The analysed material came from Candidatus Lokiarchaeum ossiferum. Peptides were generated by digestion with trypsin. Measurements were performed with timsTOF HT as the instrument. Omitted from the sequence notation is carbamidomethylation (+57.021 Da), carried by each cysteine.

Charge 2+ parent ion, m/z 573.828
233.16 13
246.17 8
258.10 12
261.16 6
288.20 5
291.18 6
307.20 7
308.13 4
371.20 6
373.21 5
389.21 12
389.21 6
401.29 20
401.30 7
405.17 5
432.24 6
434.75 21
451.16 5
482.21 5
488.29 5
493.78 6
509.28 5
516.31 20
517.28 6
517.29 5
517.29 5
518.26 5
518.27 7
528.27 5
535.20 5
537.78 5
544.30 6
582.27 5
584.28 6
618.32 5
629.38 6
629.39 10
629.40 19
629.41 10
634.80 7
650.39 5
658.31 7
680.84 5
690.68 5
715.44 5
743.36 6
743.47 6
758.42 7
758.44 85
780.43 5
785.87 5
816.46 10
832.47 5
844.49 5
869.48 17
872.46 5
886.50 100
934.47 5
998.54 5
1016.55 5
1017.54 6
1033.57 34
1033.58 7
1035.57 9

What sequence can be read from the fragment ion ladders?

The precursor sits at m/z 573.828 with charge 2+, so the neutral mass is 1145.641 Da.

Start at 19.018 (water plus a proton) and follow the y series from the C-terminus:
y2 288.20: +269.18 = possibly L/I + R (order not shown)
y3 401.29: +113.09 = L/I
y4 516.31: +115.02 = D
y5 629.40: +113.09 = L/I
y6 758.44: +129.04 = E
y7 886.50: +128.06 = Q
y8 1033.57: +147.07 = F
Step from the final y ion to the whole peptide (MH+): 113.08 = L/I

b ions, from the N-terminus, starting at a proton (1.007):
b2 261.16: +260.15 = possibly F + L/I (order not shown)
b3 389.21: +128.05 = Q
b4 518.26: +129.05 = E

From these steps alone: LFQELDL<gap 269.18>. Read L as L or I.

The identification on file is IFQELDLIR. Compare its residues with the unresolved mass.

IR accounts for the 269.18 gap (calc. 269.185).
Peptide mass: 1145.644 Da (calculated).

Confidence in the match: very strong
Annotated peaks: 288.20 is y2; 401.29 is y3; 516.31 is y4; 629.40 is y5; 758.44 is y6; 886.50 is y7; 1033.57 is y8; 517.29 is y8^2; 261.16 is b2; 389.21 is b3; 518.26 is b4; 869.48 is y7-NH3; 434.75 is y7-H2O^2; 1016.55 is y8-NH3; 233.16 is a2